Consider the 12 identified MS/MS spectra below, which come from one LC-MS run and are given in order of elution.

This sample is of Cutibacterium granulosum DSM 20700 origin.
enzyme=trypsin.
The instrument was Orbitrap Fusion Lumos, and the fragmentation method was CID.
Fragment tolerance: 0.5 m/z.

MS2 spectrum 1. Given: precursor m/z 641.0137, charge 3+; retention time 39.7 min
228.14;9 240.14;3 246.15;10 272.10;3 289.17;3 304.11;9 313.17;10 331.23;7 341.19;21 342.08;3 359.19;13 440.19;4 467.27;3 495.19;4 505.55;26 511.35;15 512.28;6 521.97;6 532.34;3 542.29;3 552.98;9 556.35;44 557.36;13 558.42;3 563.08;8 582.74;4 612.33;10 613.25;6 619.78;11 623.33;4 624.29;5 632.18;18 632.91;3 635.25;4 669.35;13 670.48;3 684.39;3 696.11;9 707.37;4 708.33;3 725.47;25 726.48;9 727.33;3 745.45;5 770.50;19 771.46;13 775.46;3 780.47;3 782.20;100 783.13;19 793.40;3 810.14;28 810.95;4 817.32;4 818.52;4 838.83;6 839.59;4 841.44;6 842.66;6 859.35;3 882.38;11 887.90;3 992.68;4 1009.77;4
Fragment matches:
ion	m/z
b3-H2O	228.14
b3	246.15
b4-H2O	341.19
b4	359.19
y10++	532.34
y12++	619.78
y13++	669.35
b7	684.39
y7	770.50
y15++	782.20
b17++	810.14
y17++	882.38
Peptide: TGSLPEVSSVGHPGVTLQR [0.98]
Error: +6.6 ppm
Taxon: Cutibacterium granulosum
Observed mass: 1920.019 Da

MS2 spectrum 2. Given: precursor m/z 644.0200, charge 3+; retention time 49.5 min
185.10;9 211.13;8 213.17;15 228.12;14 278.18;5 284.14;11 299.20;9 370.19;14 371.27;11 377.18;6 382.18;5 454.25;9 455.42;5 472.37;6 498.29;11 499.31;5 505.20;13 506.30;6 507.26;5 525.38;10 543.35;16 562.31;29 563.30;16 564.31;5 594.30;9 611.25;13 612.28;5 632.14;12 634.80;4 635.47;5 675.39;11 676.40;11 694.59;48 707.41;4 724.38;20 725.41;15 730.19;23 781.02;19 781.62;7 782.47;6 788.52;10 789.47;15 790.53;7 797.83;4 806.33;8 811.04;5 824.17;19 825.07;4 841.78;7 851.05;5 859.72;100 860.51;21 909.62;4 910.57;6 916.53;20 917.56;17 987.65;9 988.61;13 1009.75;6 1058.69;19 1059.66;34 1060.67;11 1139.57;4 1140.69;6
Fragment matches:
ion	m/z
a2	185.10
b2	213.17
b3	284.14
b5-H2O	454.25
b5	472.37
b12++	505.20
b6-H2O	525.38
b6	543.35
y18+++	611.25
y13++	694.59
y14++	730.19
y16++	824.17
y17++	859.72
b12	1009.75
Peptide: VLASTAGAPVAAFENLDRK [0.90]
Error: +3.2 ppm
Taxon: Cutibacterium granulosum
Observed mass: 1929.038 Da

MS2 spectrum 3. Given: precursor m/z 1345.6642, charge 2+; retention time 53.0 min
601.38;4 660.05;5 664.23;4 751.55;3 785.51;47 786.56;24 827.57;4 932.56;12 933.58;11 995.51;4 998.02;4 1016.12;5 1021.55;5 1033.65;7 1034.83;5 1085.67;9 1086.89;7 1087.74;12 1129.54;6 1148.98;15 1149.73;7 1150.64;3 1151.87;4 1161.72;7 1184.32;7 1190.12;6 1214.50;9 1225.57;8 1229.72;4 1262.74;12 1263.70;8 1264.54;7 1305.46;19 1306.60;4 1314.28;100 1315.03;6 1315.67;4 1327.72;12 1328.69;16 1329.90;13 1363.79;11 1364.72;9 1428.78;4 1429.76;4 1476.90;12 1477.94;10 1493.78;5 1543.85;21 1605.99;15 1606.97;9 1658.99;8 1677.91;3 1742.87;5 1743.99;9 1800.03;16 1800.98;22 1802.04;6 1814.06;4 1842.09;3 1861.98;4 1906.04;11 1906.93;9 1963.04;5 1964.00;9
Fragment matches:
ion	m/z
y6	601.38
y8	785.51
y8 13C	786.56
y9	932.56
y10	1033.65
y10 13C	1034.83
b10	1085.67
y11	1161.72
b11	1214.50
y12	1262.74
y12 13C	1263.70
b12	1327.72
y13	1363.79
y13 13C	1364.72
b13	1428.78
b13 13C	1429.76
y14	1476.90
y14 13C	1477.94
y15	1605.99
y15 13C	1606.97
y16	1742.87
y17	1800.03
y17 13C	1800.98
b17	1906.04
b17 13C	1906.93
y18	1963.04
Peptide: LEAGM(ox)PLYGHELTTQTFPSQAGLGR [0.99]
Error: -1.2 ppm
Taxon: Cutibacterium granulosum
Observed mass: 2689.314 Da

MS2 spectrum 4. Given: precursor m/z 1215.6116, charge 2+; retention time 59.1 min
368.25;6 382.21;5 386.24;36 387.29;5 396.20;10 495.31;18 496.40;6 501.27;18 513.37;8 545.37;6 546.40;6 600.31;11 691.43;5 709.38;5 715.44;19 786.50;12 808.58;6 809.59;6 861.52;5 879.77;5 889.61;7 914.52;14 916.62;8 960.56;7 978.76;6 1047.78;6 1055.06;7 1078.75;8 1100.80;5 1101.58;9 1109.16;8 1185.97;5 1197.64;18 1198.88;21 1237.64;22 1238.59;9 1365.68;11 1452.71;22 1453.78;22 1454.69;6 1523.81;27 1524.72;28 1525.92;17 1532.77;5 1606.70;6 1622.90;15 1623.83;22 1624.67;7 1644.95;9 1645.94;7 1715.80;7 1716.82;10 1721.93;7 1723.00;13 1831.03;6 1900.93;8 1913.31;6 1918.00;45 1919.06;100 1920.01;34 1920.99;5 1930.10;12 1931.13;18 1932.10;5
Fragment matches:
ion	m/z
y3-H2O	368.25
y3	386.24
y3 13C	387.29
b5-H2O	396.20
b6-H2O	495.31
y4	501.27
b6	513.37
y5	600.31
b8-H2O	691.43
b8	709.38
y6	715.44
y7	786.50
b9	808.58
y15++	861.52
a10	879.77
b10-H2O	889.61
y8	914.52
b11-H2O	960.56
b11	978.76
b12-H2O	1047.78
y10	1237.64
y10 13C	1238.59
y11	1365.68
y12	1452.71
y12 13C	1453.78
y13	1523.81
y13 13C	1524.72
y14	1622.90
b16	1644.95
b16 13C	1645.94
y15	1721.93
b18	1831.03
y17-NH3	1900.93
y17	1918.00
b19	1930.10
Peptide: TIAAGVPVVVASQC(cam)YQADVDPNR [0.99]
Error: +3.2 ppm
Taxon: Cutibacterium granulosum
Observed mass: 2429.209 Da

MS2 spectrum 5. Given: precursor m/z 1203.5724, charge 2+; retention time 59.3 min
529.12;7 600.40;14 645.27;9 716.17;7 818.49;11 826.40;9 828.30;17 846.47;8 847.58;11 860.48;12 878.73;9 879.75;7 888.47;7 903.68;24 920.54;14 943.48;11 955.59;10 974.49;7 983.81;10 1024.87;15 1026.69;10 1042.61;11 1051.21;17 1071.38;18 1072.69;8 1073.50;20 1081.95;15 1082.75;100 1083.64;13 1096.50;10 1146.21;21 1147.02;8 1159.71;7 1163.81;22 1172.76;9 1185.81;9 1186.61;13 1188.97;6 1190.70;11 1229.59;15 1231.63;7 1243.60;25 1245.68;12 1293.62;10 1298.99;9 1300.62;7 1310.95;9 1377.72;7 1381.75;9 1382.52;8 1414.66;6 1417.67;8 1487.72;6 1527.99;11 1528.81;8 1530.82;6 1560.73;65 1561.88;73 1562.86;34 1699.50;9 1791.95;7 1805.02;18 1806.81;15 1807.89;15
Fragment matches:
ion	m/z
y5	600.40
b14++	846.47
y7-H2O	860.48
b8	920.54
y17++ or b17++	1024.87
y18++ or b18++	1081.95
y9	1096.50
y19++	1146.21
b10	1163.81
y10	1243.60
b11-NH3	1293.62
b12	1381.75
b15	1806.81
b15 13C	1807.89
Peptide: DKDGNYNLKDFAFYDQLDPK [0.99]
Error: +5.3 ppm
Observed mass: 2405.130 Da

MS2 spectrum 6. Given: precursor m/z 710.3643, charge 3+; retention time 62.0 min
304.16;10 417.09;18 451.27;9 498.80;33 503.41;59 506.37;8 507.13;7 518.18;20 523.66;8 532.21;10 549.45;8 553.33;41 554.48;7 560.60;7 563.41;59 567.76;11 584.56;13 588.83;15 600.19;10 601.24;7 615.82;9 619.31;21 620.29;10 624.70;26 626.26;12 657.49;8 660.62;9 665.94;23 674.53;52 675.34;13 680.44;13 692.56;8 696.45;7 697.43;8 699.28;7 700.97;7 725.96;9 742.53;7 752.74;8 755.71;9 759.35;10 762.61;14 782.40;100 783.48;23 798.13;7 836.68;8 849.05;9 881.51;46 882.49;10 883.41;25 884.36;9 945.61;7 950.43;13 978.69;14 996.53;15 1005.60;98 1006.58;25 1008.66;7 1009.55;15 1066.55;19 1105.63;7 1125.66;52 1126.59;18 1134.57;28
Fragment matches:
ion	m/z
y2	304.16
y4	518.18
b9++	532.21
b11-H2O++	615.82
y5	619.31
y5 13C	620.29
b11++	624.70
b5	626.26
b12++	674.53
y13++	752.74
y6	782.40
y6 13C	783.48
y14-H2O++	836.68
y7	881.51
y7 13C	882.49
b8	950.43
y17-H2O++	1005.60
y8	1009.55
y9	1066.55
Peptide: TNHSWPLNIGQVYTTLER [0.99]
Error: +0.4 ppm
Taxon: Cutibacterium granulosum
Observed mass: 2128.071 Da

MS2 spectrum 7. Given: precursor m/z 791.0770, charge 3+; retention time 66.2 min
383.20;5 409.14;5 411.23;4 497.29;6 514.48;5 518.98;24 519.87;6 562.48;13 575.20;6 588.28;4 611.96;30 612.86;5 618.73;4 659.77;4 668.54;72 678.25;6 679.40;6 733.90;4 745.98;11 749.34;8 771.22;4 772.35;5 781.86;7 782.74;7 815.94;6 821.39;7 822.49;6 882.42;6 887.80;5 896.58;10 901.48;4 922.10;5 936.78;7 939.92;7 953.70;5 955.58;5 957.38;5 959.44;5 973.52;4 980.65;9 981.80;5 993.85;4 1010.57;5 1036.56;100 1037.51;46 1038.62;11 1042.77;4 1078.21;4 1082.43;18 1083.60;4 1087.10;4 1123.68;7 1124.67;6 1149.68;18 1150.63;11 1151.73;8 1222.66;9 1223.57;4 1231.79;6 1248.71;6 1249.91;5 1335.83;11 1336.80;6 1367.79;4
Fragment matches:
ion	m/z
y10++	518.98
b11++	562.48
b12++	611.96
b13++	668.54
y6-NH3	679.40
y8	882.42
b9	953.70
b10	1010.57
y10	1036.56
y10 13C	1037.51
b11	1123.68
b11 13C	1124.67
y11	1149.68
y11 13C	1150.63
b12	1222.66
b12 13C	1223.57
y12	1248.71
b13	1335.83
b13 13C	1336.80
Peptide: RPADLDGLDGIVLPGGESTVFDK [0.90]
Error: +1.0 ppm
Taxon: Cutibacterium granulosum
Observed mass: 2370.209 Da

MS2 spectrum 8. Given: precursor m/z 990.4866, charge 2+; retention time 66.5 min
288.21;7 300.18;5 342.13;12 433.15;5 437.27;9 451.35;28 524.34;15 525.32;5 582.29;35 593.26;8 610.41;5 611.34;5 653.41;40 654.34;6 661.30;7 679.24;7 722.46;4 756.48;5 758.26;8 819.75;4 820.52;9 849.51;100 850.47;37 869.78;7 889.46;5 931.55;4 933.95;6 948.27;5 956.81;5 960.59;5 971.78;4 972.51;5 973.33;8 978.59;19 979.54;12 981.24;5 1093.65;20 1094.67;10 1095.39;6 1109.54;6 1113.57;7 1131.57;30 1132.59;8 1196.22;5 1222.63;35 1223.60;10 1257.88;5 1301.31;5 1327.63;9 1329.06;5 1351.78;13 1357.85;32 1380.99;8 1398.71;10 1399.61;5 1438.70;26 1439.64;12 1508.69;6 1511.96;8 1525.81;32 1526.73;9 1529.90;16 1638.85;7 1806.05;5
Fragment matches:
ion	m/z
y2	288.21
b3	342.13
b4-H2O	437.27
y3	451.35
b5-H2O	524.34
y4	582.29
b6-H2O	611.34
y5	653.41
y5 13C	654.34
b7	758.26
y7	849.51
y7 13C	850.47
y8-H2O	960.59
y8	978.59
y8 13C	979.54
y9	1093.65
y9 13C	1094.67
b10-H2O	1113.57
b10	1131.57
b10 13C	1132.59
y10	1222.63
y10 13C	1223.60
b12	1327.63
y11	1351.78
b13	1398.71
b13 13C	1399.61
y12	1438.70
y12 13C	1439.64
y13-NH3	1508.69
y13	1525.81
y13 13C	1526.73
b14	1529.90
y14	1638.85
b16	1806.05
Peptide: ELVLSSEEDEPVAMYLR [0.99]
Error: +1.5 ppm
Taxon: Cutibacterium granulosum
Observed mass: 1978.959 Da

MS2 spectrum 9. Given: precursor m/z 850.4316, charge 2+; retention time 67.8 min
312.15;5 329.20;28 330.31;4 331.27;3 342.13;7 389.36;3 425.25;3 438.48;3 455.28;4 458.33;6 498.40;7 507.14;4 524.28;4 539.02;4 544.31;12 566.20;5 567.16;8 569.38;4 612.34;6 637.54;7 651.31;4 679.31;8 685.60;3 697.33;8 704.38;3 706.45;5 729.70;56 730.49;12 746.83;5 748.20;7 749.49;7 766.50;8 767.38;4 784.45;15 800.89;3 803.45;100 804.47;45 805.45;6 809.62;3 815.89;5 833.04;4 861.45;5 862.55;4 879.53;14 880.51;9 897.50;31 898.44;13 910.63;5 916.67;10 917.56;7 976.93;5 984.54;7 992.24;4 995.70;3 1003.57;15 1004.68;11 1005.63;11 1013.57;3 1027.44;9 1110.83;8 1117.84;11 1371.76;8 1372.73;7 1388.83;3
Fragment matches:
ion	m/z
y3	329.20
y4	458.33
b5-H2O	566.20
b6-H2O	679.31
b6	697.33
y6	706.45
y13++	729.70
b7-H2O	766.50
b7-H2O 13C	767.38
b7	784.45
y7	803.45
y7 13C	804.47
b8-H2O	879.53
b8-H2O 13C	880.51
b8	897.50
b8 13C	898.44
y8	916.67
y9	1003.57
y9 13C	1004.68
b12	1371.76
b12 13C	1372.73
Peptide: ELPEDLSLPTFEPGR [0.99]
Error: +1.3 ppm
Observed mass: 1698.849 Da

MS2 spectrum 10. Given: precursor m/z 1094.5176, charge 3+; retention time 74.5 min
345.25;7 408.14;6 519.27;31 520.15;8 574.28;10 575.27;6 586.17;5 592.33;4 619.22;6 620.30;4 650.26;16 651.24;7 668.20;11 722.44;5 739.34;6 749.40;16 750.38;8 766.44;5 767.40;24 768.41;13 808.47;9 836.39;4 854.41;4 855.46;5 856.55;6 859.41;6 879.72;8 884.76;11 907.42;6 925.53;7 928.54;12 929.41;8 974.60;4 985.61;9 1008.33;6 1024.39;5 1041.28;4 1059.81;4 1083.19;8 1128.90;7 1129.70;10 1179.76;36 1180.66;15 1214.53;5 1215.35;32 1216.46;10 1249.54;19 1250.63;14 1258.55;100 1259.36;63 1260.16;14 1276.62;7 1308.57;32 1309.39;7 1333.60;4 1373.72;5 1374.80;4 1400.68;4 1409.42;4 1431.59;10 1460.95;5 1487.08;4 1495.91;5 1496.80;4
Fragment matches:
ion	m/z
y3	345.25
b4-H2O	519.27
b4-H2O 13C	520.15
b5-H2O	650.26
b5-H2O 13C	651.24
b5	668.20
a6	739.34
b6-H2O	749.40
b6-H2O 13C	750.38
b6	767.40
b6 13C	768.41
b7-H2O	836.39
b7	854.41
y7	859.41
y16++	884.76
b8-H2O	907.42
b8	925.53
b9-H2O	1008.33
y20++	1128.90
y22++	1214.53
y23-H2O++ or y23-NH3++	1249.54
y23++	1258.55
Peptide: EYEDMVSATC(cam)QLSGGLMSNHLVNWLTPTK [0.90]
Error: +3.3 ppm
Observed mass: 3280.531 Da

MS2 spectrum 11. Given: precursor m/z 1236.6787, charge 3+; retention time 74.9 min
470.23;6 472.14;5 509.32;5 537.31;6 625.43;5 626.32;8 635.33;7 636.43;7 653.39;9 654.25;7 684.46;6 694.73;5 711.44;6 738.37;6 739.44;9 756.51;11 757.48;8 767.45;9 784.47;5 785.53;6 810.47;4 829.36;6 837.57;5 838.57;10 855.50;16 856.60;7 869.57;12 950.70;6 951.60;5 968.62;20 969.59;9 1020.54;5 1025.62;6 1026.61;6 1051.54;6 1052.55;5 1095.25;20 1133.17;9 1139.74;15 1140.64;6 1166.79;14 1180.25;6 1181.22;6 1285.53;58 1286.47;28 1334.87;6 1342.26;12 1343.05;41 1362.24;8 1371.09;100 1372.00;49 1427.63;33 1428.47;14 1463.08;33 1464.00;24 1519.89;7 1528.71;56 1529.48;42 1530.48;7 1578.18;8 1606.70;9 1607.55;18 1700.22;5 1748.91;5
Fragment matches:
ion	m/z
b6-NH3	537.31
a7	625.43
b7-H2O	635.33
b7	653.39
a8	756.51
b8-NH3	767.45
b8	784.47
b9-H2O	837.57
b9-NH3	838.57
b9	855.50
b9 13C	856.60
b10-H2O	950.70
b10	968.62
b10 13C	969.59
b11	1025.62
b22++	1026.61
y21++	1051.54
y22++	1095.25
y35+++	1133.17
b12	1139.74
b12 13C	1140.64
y24++	1180.25
y26++	1285.53
y27++	1342.26
y28++	1371.09
y29++	1427.63
y30++	1463.08
b16	1519.89
y31++	1528.71
y32++	1578.18
y33++ or b17	1606.70
Peptide: LVVGQGVMAIGNPLGLSGSVTTGVISALNRPVTTSGER [0.90]
Error: +2.8 ppm
Taxon: Cutibacterium granulosum
Observed mass: 3707.014 Da

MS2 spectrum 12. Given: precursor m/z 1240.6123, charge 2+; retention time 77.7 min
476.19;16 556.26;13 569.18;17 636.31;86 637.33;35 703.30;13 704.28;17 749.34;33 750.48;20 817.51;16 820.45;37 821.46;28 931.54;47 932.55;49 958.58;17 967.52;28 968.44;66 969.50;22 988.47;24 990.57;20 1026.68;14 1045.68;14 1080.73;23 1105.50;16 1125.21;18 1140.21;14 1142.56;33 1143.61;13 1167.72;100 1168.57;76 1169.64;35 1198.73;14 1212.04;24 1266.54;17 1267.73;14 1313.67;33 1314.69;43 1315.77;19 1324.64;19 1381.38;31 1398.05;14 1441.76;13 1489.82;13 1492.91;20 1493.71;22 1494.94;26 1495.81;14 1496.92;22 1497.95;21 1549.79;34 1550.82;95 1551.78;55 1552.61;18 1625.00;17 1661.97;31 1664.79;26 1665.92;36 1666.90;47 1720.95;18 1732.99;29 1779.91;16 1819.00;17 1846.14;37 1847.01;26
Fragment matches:
ion	m/z
y4	476.19
b5	556.26
y5	636.31
y5 13C	637.33
b6	703.30
y6	749.34
y6 13C	750.48
y7	820.45
b8	931.54
y8	967.52
b9	988.47
y10	1167.72
y10 13C	1168.57
y11	1266.54
y11 13C	1267.73
b12	1313.67
y13	1492.91
y14	1549.79
y15	1664.79
Peptide: VVVEEFLDGPEVSLFAIC(cam)DGER [0.99]
Error: +6.4 ppm
Taxon: Cutibacterium granulosum
Observed mass: 2479.210 Da